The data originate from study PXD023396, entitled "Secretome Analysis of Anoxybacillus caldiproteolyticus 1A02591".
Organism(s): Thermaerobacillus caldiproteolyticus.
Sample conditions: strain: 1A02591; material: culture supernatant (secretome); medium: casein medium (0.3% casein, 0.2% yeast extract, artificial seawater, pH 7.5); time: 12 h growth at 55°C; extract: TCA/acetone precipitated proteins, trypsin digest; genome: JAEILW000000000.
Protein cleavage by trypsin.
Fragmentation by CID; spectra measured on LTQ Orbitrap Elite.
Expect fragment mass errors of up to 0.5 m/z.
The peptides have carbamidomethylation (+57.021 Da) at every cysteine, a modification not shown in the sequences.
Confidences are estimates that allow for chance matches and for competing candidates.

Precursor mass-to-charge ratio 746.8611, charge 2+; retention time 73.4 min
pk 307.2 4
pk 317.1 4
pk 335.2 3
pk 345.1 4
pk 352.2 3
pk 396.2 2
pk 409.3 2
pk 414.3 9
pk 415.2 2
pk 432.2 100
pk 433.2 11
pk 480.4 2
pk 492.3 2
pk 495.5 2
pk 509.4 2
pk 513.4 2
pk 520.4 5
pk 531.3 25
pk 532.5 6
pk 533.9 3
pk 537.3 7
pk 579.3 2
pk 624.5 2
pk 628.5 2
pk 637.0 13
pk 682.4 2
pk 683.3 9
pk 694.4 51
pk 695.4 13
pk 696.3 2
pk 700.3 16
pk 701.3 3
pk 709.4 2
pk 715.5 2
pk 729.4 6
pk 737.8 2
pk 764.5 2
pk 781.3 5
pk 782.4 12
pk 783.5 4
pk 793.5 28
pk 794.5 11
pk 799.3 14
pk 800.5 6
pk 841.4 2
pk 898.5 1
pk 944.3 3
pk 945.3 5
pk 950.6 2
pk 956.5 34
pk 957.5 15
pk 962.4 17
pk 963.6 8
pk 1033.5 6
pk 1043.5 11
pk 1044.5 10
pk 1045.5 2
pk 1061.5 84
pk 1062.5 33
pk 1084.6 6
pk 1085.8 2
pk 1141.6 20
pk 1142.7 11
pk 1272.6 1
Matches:
#1 GYMGQYVYVPTSK (confidence 0.99)
Formula: C69H101N15O20S | Theoretical neutral mass: 1491.7068 Da | Precursor mass error: +0.6 ppm | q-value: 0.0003 | Species: Thermaerobacillus caldiproteolyticus
Fragment assignments:
317.1  y3-H2O
335.2  y3
352.2  b3
414.3  y4-H2O
432.2  y4
433.2  y4 isotope
531.3  y5
532.5  y5 isotope
537.3  b5
637.0  y11++
682.4  b6-H2O
683.3  b6-NH3
694.4  y6
695.4  y6 isotope
700.3  b6
701.3  b6 isotope
737.8  prec-H2O++
781.3  b7-H2O
782.4  b7-NH3
783.5  b7-NH3 isotope
793.5  y7
794.5  y7 isotope
799.3  b7
944.3  b8-H2O
945.3  b8-NH3
956.5  y8
957.5  y8 isotope
962.4  b8
963.6  b8 isotope
1033.5  a9
1043.5  b9-H2O
1061.5  b9
1062.5  b9 isotope
1084.6  y9
1141.6  y10
1142.7  y10 isotope